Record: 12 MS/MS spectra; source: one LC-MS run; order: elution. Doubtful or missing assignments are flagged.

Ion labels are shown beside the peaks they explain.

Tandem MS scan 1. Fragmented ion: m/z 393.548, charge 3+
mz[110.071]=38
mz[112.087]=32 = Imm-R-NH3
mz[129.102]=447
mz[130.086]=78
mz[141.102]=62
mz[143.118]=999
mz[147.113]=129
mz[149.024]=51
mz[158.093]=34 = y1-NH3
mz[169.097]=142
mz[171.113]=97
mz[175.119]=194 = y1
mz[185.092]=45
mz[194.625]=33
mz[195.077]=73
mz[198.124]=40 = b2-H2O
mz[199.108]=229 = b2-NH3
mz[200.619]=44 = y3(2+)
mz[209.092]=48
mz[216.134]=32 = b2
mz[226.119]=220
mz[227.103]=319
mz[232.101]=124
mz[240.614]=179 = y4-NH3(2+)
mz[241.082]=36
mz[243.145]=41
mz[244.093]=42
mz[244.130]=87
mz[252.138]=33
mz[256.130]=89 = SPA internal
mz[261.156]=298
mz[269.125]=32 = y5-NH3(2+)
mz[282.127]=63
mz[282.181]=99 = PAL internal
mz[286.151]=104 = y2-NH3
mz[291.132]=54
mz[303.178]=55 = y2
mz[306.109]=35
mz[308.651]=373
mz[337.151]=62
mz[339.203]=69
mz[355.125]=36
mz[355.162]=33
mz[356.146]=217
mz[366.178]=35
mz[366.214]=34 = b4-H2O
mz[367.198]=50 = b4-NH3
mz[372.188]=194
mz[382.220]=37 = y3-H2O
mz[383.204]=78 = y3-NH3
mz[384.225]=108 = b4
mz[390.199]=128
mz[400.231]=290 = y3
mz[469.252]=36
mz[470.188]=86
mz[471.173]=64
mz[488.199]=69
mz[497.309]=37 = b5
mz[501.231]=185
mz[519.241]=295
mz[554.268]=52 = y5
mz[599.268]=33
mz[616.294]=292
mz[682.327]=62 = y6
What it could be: {"KSPALQGN[Ammonia-loss]PQR": "fair"}
Neutral mass: 1177.622 Da

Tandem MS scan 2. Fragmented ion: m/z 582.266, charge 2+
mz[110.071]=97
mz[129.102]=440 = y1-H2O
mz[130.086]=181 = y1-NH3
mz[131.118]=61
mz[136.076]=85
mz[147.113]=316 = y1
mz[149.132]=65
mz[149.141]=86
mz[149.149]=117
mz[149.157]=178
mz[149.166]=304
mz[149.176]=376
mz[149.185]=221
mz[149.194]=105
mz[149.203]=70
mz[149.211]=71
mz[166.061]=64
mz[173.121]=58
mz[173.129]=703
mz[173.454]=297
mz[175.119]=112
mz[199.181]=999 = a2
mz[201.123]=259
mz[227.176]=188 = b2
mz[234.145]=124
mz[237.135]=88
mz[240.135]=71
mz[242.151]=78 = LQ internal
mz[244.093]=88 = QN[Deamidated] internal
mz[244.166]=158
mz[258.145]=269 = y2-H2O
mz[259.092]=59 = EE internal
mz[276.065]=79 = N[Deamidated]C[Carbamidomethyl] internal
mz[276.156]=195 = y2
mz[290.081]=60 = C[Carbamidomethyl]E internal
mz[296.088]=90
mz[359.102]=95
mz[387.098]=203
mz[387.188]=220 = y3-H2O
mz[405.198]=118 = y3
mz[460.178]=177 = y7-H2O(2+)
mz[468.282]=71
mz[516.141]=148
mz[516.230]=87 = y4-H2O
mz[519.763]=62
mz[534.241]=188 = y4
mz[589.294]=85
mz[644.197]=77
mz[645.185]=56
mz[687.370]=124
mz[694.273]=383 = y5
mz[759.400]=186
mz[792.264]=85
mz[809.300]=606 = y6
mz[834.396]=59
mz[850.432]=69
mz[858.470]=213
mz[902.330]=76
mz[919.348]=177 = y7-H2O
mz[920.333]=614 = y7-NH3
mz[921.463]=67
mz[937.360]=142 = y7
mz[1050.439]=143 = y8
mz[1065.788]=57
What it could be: {"ILQN[Deamidated]C[Carbamidomethyl]EEEK": "firm"}
Modifications: deamidation on N4 and carbamidomethylation on C5
Elemental formula: C47H78N12O20S
Monoisotopic mass: 1162.5176 Da
Explained intensity: 51%
Neutral mass: 1162.517 Da
Stretches of unproven order: none

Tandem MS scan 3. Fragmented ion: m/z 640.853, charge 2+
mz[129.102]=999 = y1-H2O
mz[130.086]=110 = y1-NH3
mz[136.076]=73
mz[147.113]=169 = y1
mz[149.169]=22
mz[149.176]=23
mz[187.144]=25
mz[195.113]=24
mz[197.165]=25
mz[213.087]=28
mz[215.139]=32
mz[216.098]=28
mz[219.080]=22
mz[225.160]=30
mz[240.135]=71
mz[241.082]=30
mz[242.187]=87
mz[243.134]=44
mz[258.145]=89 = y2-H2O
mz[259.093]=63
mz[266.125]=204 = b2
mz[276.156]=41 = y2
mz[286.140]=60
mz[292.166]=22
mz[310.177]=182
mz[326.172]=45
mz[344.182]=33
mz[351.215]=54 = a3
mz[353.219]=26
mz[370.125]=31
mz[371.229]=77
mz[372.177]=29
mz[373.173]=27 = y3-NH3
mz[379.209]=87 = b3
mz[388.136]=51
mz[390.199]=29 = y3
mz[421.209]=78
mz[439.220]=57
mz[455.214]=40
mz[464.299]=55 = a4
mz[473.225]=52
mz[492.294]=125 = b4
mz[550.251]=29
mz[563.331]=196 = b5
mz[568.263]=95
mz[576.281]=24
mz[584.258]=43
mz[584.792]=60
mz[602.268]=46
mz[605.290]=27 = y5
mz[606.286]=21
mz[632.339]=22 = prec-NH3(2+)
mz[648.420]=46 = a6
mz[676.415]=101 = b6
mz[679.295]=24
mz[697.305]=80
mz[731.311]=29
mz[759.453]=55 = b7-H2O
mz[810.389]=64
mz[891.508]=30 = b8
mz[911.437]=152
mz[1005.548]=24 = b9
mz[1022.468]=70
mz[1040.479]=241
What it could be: {"[Carbamidomethyl]-AHILAITNNEK": "tentative", "AH[Carbamidomethyl]ILAITNNEK": "speculative"}
Neutral mass: 1279.691 Da

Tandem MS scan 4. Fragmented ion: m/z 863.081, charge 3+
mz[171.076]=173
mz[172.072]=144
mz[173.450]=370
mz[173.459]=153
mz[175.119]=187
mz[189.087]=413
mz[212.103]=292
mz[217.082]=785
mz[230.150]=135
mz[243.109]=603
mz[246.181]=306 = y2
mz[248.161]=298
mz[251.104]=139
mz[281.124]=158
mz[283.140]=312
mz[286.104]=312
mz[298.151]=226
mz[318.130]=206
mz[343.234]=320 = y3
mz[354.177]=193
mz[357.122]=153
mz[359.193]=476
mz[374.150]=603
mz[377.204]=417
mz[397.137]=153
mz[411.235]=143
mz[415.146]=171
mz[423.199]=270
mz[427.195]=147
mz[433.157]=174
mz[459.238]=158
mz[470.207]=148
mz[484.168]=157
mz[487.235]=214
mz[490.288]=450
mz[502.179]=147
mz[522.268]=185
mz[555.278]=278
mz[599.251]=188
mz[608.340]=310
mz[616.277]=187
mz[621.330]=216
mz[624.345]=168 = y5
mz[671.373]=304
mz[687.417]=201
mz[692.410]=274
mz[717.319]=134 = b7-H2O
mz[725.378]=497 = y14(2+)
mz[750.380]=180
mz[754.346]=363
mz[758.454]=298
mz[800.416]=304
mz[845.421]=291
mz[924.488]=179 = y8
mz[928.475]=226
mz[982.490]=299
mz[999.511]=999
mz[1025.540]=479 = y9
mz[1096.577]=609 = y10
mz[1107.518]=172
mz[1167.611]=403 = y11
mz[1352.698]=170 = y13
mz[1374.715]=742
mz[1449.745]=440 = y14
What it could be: {"GLYSNEAGMGSAPNAAATSNVSH[Carbamidomethyl]PVK": "tentative"}
Neutral mass: 2586.221 Da

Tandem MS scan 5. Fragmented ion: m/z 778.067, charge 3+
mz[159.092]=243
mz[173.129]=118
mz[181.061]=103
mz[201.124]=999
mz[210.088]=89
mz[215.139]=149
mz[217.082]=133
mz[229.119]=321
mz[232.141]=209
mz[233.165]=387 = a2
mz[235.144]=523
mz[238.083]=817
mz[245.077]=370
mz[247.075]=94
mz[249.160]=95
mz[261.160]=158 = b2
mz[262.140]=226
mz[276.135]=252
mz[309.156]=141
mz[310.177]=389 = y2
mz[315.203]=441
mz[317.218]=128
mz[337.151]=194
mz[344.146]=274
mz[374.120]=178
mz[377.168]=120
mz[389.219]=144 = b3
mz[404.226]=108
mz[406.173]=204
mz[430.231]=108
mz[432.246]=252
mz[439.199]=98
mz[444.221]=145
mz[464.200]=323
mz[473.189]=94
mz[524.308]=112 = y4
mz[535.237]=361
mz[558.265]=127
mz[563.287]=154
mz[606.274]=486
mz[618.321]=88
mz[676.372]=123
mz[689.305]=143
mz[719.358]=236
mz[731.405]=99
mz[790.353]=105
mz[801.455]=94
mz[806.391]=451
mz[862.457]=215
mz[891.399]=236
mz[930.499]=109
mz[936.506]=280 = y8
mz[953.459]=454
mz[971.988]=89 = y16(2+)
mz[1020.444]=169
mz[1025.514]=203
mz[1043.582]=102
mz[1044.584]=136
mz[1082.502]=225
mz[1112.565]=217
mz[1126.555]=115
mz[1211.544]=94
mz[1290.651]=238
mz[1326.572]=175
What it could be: {"IFQYLLDNHNHPTVDTIYK as its M+1 isotope": "tentative"}
Neutral mass: 2331.179 Da (M+1 peak)

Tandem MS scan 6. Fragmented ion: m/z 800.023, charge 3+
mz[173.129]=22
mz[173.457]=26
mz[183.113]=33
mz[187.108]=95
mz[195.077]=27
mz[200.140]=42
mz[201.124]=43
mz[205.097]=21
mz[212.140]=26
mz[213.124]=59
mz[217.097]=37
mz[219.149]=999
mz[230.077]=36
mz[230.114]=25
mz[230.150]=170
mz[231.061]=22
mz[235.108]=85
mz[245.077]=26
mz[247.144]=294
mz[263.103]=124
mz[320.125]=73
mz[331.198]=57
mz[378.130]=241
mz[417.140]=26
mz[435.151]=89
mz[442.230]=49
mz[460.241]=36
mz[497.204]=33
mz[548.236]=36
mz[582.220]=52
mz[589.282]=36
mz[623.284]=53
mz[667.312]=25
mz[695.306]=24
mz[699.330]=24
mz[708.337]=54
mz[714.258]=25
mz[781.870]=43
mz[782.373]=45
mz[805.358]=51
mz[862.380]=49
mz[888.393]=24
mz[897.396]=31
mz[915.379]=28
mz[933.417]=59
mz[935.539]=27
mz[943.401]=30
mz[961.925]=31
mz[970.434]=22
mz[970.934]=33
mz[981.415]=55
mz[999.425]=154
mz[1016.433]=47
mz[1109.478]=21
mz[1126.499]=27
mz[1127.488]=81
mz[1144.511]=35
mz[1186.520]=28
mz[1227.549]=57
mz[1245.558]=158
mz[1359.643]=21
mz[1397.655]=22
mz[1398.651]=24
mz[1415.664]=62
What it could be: no reliable match
Neutral mass: 2397.047 Da

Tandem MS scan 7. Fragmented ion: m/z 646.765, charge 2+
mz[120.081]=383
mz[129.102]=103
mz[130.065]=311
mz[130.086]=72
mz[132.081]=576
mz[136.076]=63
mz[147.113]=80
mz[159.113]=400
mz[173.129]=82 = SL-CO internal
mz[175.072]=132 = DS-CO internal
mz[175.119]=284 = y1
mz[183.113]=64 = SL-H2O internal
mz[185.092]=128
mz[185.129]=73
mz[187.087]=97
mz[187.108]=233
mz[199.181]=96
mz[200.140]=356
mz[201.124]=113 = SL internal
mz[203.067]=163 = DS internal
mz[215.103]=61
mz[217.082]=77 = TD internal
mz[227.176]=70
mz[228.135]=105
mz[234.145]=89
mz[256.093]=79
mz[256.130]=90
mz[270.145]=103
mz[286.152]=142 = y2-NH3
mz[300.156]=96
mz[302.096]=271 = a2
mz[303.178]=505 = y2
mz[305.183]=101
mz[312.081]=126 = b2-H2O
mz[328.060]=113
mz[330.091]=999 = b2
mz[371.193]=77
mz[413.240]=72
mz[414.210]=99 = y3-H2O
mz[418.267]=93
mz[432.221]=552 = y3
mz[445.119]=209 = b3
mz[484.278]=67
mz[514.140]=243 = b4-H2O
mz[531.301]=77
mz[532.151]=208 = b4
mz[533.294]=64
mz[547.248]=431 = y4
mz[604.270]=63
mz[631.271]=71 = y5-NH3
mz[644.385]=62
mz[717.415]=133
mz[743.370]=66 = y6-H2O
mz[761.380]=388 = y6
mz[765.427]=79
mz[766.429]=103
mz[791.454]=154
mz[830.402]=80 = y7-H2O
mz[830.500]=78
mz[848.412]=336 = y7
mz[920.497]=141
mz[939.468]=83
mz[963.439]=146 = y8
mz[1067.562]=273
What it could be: {"C[Pyro-carbamidomethyl]WDSLTDEQR": "fair"}
Neutral mass: 1291.515 Da

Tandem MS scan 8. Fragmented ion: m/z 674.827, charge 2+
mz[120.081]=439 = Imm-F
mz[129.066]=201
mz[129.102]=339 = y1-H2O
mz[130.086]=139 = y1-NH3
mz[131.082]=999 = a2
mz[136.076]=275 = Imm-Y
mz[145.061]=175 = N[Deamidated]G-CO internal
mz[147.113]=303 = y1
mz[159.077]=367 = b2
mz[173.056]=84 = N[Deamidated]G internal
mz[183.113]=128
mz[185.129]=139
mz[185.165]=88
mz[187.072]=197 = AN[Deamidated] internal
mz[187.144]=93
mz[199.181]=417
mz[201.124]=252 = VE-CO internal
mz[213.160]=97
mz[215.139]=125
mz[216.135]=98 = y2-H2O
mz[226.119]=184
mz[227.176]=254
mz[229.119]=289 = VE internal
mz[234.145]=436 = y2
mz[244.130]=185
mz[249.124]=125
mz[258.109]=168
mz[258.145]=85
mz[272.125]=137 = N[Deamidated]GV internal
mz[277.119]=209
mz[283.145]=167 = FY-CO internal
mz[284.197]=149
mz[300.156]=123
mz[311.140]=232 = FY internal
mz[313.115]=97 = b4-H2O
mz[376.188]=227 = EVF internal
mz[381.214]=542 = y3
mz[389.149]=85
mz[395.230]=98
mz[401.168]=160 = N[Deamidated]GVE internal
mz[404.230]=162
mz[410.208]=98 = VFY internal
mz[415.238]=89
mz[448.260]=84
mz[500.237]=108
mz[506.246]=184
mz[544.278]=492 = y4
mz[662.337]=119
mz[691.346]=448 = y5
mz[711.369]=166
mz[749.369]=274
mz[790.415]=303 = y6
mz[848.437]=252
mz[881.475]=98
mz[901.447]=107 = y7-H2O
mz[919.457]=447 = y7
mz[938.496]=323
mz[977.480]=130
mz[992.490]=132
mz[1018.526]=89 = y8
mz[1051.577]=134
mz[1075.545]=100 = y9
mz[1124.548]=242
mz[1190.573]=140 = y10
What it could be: {"SAN[Deamidated]GVEVFYFSK": "good"}
Modifications: deamidation on N3
Elemental formula: C63H89N13O20
Monoisotopic mass: 1347.6347 Da
Explained intensity: 60%
Neutral mass: 1347.639 Da
Stretches of unproven order: S1-A2

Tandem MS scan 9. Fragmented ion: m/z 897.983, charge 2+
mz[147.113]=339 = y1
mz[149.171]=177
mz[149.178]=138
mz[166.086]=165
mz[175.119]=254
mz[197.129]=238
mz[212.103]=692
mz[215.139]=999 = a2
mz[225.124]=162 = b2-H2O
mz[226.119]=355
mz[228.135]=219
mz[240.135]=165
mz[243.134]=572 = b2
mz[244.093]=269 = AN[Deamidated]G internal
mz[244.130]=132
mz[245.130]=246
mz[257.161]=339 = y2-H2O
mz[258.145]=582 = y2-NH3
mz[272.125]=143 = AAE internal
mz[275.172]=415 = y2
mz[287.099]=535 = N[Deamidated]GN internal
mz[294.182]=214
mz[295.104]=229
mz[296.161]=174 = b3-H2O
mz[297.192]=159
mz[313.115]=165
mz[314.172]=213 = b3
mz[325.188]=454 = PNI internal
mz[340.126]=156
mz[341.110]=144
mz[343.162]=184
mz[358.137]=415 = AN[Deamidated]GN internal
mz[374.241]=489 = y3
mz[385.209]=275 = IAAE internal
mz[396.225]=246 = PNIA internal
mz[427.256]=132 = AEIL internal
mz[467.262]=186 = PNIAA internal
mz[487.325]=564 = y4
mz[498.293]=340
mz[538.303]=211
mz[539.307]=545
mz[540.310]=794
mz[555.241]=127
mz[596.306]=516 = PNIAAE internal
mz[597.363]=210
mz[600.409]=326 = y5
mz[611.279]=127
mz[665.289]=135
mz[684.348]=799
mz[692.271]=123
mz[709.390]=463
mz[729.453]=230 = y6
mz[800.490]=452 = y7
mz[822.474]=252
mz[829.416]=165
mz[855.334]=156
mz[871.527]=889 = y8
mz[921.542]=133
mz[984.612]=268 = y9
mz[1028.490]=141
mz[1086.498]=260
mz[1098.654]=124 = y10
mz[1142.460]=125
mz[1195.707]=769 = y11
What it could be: {"ELAN[Deamidated]GNPNIAAEILVQK": "good", "ELANGN[Deamidated]PNIAAEILVQK": "speculative"}
Modifications: deamidation on N4
Elemental formula: C78H131N21O27
Monoisotopic mass: 1793.9523 Da
Explained intensity: 55%
Neutral mass: 1793.951 Da
Stretches of unproven order: E1-L2, N4-N6

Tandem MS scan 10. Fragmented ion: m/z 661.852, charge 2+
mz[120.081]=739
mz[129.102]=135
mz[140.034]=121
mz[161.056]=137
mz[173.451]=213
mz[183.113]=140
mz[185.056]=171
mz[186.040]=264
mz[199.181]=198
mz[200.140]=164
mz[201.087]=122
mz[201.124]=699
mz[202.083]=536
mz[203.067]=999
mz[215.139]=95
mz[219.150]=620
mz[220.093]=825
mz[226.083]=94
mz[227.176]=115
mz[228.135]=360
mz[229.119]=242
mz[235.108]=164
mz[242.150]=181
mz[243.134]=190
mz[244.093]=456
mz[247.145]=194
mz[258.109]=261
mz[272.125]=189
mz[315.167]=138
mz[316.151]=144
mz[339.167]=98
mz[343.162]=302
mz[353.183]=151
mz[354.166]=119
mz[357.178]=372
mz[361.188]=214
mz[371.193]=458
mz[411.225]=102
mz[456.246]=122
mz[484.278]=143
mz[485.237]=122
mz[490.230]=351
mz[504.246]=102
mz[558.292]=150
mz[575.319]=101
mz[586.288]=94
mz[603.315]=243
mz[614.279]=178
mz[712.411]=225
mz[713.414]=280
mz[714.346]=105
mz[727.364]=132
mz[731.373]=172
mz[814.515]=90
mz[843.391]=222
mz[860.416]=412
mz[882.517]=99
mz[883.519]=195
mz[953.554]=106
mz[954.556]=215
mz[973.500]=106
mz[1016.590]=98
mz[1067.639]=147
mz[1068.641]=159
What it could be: unassigned
Neutral mass: 1321.689 Da

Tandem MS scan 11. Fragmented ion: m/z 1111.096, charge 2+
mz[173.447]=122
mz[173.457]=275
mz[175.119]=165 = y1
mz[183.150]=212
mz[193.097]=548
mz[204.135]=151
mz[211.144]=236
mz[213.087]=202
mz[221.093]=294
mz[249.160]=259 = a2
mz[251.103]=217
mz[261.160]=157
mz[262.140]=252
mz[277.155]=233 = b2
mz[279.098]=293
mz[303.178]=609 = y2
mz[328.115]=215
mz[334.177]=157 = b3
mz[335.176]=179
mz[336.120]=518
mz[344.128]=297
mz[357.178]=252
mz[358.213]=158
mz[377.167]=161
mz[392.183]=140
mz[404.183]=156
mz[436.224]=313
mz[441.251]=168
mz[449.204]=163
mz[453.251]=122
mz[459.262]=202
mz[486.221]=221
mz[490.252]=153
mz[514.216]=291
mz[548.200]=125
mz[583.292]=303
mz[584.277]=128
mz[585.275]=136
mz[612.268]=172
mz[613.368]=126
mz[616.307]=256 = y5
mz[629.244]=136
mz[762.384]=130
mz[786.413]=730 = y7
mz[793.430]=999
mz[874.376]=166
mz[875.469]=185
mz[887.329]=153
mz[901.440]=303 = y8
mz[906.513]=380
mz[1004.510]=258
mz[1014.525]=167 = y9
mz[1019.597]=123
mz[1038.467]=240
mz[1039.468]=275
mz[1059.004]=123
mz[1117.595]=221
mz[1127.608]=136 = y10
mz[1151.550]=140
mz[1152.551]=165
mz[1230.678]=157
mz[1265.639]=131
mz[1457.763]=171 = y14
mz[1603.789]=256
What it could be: {"LYGFLGLSSGVILN[Deamidated]GLPTDQR": "firm"}
Modifications: deamidation on N14
Elemental formula: C101H161N25O31
Monoisotopic mass: 2220.1790 Da
Explained intensity: 21%
Neutral mass: 2220.177 Da
Stretches of unproven order: L1-Y2, F4-L7, S8-V11, G15-L16, P17-D19

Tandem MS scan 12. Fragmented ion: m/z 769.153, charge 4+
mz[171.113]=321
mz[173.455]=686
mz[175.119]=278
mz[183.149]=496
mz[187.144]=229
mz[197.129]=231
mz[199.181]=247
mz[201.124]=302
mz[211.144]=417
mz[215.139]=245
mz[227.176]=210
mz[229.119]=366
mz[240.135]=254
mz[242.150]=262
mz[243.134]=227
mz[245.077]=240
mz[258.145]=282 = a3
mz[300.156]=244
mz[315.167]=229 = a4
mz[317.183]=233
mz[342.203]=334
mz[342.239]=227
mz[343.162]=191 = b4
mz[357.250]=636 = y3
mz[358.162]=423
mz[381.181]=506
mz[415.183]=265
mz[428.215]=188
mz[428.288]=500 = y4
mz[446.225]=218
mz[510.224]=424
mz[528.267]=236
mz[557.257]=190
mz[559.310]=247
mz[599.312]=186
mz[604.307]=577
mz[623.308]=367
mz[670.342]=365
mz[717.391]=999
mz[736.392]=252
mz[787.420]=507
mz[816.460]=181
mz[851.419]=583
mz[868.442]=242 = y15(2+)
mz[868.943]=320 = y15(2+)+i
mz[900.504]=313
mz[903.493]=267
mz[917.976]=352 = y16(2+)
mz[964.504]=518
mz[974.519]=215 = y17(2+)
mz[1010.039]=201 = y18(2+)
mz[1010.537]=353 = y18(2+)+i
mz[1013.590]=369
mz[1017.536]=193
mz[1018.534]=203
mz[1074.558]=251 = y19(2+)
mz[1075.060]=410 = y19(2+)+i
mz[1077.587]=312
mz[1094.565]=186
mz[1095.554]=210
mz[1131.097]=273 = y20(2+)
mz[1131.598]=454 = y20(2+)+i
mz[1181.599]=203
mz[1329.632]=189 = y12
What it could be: {"N[Deamidated]GIGIEDILEAIVHRIPAPNYDEDAPLK": "fair"}
Neutral mass: 3072.583 Da

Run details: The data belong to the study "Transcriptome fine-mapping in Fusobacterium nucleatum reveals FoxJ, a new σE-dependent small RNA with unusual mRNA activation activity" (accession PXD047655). Source organism: Fusobacterium nucleatum subsp. nucleatum ATCC 23726. Recorded for this sample: strain: ATCC 23726; material: cells; genome: NZ_CP028109.1. Digestion protease: trypsin. Data were collected with HCD fragmentation on Orbitrap Fusion.